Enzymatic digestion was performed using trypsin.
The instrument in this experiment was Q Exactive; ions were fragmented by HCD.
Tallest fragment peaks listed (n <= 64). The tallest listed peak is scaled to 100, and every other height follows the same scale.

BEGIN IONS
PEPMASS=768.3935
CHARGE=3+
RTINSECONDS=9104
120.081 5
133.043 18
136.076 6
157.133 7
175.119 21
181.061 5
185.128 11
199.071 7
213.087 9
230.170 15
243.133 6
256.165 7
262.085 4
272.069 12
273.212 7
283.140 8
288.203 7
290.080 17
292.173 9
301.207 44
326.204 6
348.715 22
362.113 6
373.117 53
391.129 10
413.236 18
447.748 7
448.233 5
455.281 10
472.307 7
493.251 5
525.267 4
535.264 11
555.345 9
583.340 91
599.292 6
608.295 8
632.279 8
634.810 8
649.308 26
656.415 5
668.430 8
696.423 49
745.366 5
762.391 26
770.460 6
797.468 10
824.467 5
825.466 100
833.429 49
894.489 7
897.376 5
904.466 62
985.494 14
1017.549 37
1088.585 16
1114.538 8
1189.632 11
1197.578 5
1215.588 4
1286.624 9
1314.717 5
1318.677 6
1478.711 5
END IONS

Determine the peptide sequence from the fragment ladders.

Given a precursor m/z of 768.3935 and a charge of 3+, the neutral mass equals 2302.159 Da.

The y series goes from the C-terminus, and its starting value is water plus a proton (19.018):
y1 175.119: +156.101 = R
y2 288.203: +113.084 = L/I
y3 448.233: +160.030 = C(+57.02)
y4 535.264: +87.031 = S
y5 649.308: +114.044 = N
y6 762.391: +113.083 = L/I
y7 833.429: +71.038 = A
y8 904.466: +71.037 = A
y9 1017.549: +113.083 = L/I
y10 1088.585: +71.036 = A
y11 1189.632: +101.047 = T
y12 1318.677: +129.045 = E
y13 1478.711: +160.034 = C(+57.02)
What remains between the final y ion and the whole peptide (MH+)? 824.45 = an unassigned stretch

b series, read from the N-terminus, starting from a proton (1.007):
b1 301.207: +300.200 = A with the terminal +229.16
b3 455.281: +154.074 = a gap that fits G + P (order open)
b4 583.340: +128.059 = Q
b5 696.423: +113.083 = L/I
b6 825.466: +129.043 = E
b7 985.494: +160.028 = C(+57.02)
b8 1114.538: +129.044 = E
b9 1215.588: +101.050 = T
b10 1286.624: +71.036 = A

From these steps alone: [+229.1629]-A{154.074}QLEC[+57.0215]ETALAALNSC[+57.0215]LR. Each L may be isoleucine.

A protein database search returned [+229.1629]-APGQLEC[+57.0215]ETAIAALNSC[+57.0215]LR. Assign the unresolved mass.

- PG: calculated 154.074, observed 154.074
Calculated mass 2302.161 Da; observed 2302.159 Da.

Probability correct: 99%
Peak annotations: 175.119 (y1), 288.203 (y2), 448.233 (y3), 535.264 (y4), 649.308 (y5), 762.391 (y6), 833.429 (y7), 904.466 (y8), 1017.549 (y9), 1088.585 (y10), 1189.632 (y11), 1318.677 (y12), 1478.711 (y13), 301.207 (b1), 455.281 (b3), 583.340 (b4), 696.423 (b5), 825.466 (b6), 985.494 (b7), 1114.538 (b8), 1215.588 (b9), 1286.624 (b10), 632.279 (y5-NH3), 745.366 (y6-NH3), 1197.578 (b9-H2O), 273.212 (a1), 555.345 (a4), 668.430 (a5), 797.468 (a6), 157.133 (AI-CO internal), 185.128 (AI internal), 243.133 (LE internal), 256.165 (AIA internal), 262.085 (EC[+57.0215]-CO internal), 272.069 (EC[+57.0215]-H2O internal), 283.140 (PGQ internal), 290.080 (EC[+57.0215] internal), 362.113 (NSC[+57.0215] internal), 373.117 (C[+57.0215]ET-H2O internal), 391.129 (C[+57.0215]ET internal), 525.267 (PGQLE internal), 133.043 (immonium C(cam)), 230.170 (whole tag)